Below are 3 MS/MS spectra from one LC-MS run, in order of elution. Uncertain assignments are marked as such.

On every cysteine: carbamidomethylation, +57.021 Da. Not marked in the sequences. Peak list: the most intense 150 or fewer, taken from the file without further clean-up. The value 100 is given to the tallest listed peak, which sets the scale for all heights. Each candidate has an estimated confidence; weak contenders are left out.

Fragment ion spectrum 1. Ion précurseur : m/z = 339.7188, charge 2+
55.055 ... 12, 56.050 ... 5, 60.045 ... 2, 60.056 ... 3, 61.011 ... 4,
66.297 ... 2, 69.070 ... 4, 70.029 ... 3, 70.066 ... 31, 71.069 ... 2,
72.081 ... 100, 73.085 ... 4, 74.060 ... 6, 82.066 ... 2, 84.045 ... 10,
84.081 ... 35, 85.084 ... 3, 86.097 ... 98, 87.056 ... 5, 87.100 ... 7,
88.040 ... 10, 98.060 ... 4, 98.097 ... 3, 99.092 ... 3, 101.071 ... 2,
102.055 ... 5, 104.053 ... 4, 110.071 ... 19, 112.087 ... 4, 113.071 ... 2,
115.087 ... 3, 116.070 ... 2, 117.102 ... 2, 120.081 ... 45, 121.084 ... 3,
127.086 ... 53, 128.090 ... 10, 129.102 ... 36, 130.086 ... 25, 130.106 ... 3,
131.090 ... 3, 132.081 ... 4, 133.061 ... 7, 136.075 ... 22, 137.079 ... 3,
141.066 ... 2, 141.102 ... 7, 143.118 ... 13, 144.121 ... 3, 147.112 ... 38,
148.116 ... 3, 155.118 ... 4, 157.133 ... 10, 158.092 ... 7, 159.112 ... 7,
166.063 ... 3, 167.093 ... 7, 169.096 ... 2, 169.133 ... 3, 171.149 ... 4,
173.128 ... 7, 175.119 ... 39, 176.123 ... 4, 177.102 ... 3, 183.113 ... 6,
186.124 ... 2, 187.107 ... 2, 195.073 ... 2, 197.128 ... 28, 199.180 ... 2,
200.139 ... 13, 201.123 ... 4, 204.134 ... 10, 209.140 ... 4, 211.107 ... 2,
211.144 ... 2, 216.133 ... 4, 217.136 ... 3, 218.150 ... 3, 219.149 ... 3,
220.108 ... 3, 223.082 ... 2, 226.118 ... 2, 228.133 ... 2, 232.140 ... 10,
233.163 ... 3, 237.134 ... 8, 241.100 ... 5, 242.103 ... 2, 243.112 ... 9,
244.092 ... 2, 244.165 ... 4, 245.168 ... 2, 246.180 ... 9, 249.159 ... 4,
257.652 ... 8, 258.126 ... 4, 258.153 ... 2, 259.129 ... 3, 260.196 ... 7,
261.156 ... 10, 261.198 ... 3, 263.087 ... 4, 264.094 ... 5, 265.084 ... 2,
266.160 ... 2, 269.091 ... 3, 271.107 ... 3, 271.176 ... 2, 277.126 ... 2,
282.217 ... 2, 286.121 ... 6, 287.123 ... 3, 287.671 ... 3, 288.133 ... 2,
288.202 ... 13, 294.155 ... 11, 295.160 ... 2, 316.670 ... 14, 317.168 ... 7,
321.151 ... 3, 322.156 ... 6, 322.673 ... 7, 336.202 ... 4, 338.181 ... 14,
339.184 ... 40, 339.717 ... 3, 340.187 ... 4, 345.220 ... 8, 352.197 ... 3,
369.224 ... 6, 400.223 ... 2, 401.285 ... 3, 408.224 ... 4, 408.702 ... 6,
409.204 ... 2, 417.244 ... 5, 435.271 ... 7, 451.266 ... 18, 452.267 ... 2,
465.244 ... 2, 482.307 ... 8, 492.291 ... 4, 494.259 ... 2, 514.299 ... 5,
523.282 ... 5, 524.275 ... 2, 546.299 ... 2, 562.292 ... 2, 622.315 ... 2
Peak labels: no ion series assigned
Top candidate: unassigned

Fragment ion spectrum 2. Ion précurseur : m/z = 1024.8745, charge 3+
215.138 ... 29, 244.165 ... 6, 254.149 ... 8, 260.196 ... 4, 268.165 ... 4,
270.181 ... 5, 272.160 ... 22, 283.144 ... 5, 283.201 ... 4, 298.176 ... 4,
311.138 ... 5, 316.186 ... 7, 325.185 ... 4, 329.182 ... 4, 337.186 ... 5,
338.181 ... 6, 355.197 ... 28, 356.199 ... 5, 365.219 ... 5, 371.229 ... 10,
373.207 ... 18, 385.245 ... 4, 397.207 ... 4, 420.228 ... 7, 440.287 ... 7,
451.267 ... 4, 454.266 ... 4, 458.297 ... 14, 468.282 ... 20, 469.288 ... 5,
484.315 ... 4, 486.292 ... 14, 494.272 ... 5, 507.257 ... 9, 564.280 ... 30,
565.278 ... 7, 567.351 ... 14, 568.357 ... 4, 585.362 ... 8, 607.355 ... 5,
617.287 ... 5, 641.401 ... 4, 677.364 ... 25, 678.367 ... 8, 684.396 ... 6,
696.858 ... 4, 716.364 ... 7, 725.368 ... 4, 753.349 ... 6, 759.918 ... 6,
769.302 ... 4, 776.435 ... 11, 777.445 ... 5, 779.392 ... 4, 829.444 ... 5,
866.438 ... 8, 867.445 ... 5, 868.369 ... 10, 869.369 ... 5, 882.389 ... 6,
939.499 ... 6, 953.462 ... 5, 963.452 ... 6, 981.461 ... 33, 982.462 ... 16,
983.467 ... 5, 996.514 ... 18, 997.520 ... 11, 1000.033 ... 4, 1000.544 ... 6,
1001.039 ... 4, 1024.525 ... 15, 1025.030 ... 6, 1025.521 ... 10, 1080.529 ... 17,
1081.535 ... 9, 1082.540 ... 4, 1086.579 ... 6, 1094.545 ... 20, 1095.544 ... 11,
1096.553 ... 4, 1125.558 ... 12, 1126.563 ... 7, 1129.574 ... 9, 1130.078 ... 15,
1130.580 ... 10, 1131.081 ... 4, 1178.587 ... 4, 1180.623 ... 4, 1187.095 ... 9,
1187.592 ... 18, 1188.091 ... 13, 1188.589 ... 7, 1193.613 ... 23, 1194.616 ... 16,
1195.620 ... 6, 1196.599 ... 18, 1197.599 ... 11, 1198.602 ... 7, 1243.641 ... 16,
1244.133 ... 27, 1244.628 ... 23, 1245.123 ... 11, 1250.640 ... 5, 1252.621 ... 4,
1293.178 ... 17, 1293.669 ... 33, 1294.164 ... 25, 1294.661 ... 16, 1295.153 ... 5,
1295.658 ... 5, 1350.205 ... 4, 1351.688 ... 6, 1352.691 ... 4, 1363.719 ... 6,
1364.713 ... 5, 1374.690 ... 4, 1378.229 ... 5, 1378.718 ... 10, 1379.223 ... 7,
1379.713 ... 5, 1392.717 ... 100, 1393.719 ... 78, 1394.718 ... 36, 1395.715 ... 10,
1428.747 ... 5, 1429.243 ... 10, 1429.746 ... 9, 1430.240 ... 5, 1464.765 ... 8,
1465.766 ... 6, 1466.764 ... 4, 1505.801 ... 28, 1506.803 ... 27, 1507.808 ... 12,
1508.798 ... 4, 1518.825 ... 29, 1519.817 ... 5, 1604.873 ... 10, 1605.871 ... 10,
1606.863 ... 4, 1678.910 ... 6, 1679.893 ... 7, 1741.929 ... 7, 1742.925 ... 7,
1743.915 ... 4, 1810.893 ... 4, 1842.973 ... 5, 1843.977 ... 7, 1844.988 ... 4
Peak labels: no ion series assigned
Top candidate: no peptide assigned

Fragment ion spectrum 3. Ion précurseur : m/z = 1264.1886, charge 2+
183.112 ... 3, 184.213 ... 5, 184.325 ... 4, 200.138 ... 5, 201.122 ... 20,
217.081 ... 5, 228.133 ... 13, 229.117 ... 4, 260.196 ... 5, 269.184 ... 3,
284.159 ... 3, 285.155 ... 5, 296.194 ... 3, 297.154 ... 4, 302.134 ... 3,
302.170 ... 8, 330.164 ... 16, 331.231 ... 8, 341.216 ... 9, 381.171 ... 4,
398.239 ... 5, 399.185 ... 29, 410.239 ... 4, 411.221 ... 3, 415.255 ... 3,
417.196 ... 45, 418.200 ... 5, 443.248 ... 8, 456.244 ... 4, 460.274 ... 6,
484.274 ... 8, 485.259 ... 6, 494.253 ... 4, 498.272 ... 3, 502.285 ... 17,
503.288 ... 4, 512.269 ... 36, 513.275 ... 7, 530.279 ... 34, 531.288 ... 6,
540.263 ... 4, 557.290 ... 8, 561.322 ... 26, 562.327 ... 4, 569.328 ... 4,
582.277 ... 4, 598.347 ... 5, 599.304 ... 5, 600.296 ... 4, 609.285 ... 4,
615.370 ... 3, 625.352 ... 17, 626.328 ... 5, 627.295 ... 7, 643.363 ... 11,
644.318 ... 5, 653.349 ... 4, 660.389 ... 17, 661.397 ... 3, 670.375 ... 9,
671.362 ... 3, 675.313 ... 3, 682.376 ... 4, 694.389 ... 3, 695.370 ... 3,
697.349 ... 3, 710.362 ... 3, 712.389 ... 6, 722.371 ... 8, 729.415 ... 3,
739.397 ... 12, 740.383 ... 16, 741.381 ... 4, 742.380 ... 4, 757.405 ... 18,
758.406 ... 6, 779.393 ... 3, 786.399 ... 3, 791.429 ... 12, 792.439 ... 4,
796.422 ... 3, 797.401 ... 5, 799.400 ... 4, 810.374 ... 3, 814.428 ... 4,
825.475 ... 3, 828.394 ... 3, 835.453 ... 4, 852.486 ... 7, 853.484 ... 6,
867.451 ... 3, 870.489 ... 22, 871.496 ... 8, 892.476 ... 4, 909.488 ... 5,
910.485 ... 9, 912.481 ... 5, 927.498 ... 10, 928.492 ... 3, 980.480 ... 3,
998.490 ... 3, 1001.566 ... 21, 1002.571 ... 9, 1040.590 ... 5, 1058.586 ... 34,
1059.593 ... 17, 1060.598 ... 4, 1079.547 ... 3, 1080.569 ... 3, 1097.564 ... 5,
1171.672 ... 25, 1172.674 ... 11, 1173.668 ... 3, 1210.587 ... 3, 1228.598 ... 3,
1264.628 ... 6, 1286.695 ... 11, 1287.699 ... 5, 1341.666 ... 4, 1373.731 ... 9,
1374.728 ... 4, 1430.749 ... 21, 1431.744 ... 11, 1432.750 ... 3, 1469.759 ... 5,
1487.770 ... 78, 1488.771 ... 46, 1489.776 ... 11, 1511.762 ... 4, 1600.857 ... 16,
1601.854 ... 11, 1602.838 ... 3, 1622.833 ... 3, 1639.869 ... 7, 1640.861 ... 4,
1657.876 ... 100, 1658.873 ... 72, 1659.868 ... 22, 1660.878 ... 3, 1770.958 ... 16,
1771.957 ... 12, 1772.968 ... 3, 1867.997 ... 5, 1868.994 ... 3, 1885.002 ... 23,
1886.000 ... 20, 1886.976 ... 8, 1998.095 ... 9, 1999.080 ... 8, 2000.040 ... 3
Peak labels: no ion series assigned
Top candidate: unidentified

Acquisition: The origin of the sample is Mus musculus. The sample: genotype: wild type. The digestion used trypsin. Spectra from Q Exactive Plus, fragmentation method HCD.